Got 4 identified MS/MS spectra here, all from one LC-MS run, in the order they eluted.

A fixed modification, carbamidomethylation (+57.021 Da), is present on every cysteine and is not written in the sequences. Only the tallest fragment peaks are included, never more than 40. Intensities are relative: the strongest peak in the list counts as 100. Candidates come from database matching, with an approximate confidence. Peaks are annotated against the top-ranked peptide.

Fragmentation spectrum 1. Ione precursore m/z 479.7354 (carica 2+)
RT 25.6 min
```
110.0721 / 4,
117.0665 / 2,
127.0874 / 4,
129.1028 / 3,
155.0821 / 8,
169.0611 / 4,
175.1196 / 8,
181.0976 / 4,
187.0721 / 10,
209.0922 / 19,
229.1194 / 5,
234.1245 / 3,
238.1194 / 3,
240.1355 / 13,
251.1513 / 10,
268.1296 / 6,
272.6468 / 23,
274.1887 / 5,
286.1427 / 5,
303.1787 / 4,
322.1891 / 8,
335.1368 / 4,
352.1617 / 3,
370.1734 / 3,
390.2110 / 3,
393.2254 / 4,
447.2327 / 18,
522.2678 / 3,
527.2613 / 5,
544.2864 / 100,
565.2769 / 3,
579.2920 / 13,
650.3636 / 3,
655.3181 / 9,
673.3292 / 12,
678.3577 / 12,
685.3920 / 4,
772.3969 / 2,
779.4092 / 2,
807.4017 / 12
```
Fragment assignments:
127.0874	int(PG-CO)
155.0821	int(PG)
169.0611	b2-H2O
175.1196	y1
187.0721	b2
229.1194	int(VE)
268.1296	b3-H2O
272.6468	y5++
286.1427	b3
303.1787	y2
370.1734	int(PGSQ)
390.2110	y3
447.2327	y4
527.2613	y5-NH3
544.2864	y5
655.3181	y6-H2O
673.3292	y6
772.3969	y7
ID: EGVEPGSQR
Chance of being right: 99%
Modifications: none
Intensity explained: 63%
Cleavages seen: 7 of 8
From protein: Ubiquitin domain-containing protein 2 (UBTD2, Q8WUN7)
Position in protein: 185-193
Neutral mass: 957.456 Da
Residues whose order the peaks leave open: E1-G2

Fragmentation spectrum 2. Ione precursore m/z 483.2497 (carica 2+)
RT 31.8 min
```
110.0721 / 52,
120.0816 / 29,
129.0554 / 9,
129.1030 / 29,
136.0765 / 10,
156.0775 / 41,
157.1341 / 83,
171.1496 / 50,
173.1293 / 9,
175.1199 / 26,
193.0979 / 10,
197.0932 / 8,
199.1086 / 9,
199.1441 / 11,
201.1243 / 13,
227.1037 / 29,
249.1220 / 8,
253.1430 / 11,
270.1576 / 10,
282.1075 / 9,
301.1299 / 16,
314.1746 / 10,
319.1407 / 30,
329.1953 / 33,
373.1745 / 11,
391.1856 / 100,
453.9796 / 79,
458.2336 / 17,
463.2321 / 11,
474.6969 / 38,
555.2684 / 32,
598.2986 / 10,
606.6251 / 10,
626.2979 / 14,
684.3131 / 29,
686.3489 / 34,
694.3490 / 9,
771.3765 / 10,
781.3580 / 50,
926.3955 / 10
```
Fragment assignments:
110.0721	imm. H
136.0765	imm. Y
156.0775	y1
157.1341	a2
199.1086	int(PE-CO)
227.1037	int(PE)
301.1299	y2-H2O
319.1407	y2
391.1856	y6++
463.2321	int(PEVH)
555.2684	y4
626.2979	int(PEVHY)
684.3131	y5
781.3580	y6
ID: ALPEVHYH
Chance of being right: 99%
Modifications: none
Intensity explained: 50%
Cleavages seen: 5 of 7
From protein: Galactose-1-phosphate uridylyltransferase (GALT, P07902)
Position in protein: 360-367
Neutral mass: 964.485 Da
Residues whose order the peaks leave open: A1-L2, V5-H6

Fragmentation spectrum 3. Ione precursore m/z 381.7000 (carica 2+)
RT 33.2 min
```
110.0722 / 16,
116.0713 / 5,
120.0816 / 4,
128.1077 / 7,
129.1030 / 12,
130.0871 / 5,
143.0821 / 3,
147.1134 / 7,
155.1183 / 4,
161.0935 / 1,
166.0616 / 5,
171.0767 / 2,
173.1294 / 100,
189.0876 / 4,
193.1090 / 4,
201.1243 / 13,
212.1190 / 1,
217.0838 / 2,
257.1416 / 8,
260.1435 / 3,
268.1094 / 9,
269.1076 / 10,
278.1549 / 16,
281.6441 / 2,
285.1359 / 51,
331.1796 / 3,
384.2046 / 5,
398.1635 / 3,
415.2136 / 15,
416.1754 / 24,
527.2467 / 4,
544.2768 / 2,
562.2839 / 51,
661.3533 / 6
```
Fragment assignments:
110.0722	imm. H
120.0816	imm. F
129.1030	y1-H2O
130.0871	y1-NH3
147.1134	y1
173.1294	a2
201.1243	b2
257.1416	int(FH-CO)
260.1435	y2-H2O
269.1076	int(HM)
278.1549	y2
281.6441	y4++
285.1359	int(FH)
331.1796	y5++
384.2046	int(VFH)
415.2136	y3
416.1754	int(FHM)
562.2839	y4
661.3533	y5
ID: TVFHMK
Chance of being right: 90%
Modifications: none
Intensity explained: 86%
Cleavages seen: 5 of 5
From protein: Ubiquitin domain-containing protein 2 (UBTD2, Q8WUN7)
Position in protein: 173-178
Neutral mass: 761.385 Da
Residues whose order the peaks leave open: none

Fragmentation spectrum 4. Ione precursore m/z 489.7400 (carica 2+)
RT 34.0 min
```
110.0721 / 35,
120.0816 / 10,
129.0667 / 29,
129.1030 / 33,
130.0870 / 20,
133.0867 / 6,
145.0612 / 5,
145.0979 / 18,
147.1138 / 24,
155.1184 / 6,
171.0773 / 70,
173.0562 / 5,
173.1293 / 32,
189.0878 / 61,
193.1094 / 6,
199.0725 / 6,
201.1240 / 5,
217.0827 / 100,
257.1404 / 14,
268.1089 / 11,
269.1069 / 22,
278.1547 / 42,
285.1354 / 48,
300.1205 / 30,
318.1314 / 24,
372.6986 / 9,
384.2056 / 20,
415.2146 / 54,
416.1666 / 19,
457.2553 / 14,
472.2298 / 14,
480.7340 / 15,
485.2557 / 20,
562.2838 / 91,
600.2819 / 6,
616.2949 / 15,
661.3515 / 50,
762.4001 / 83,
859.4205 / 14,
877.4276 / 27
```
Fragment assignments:
110.0721	imm. H
120.0816	imm. F
129.1030	y1-H2O
130.0870	y1-NH3
147.1138	y1
173.1293	int(TV-CO)
189.0878	a2
199.0725	b2-H2O
201.1240	int(TV)
217.0827	b2
257.1404	int(FH-CO)
269.1069	int(HM)
278.1547	y2
285.1354	int(FH)
300.1205	b3-H2O
318.1314	b3
372.6986	y6-H2O++
384.2056	int(VFH)
415.2146	y3
480.7340	precursor-H2O++
485.2557	int(TVFH)
562.2838	y4
661.3515	y5
762.4001	y6
859.4205	y7-H2O
877.4276	y7
ID: TDTVFHMK
Chance of being right: 90%
Modifications: none
Intensity explained: 80%
Cleavages seen: 7 of 7
From protein: Ubiquitin domain-containing protein 2 (UBTD2, Q8WUN7)
Position in protein: 171-178
Neutral mass: 977.465 Da
Residues whose order the peaks leave open: none

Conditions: This one is from Homo sapiens. Peptides were fragmented with HCD.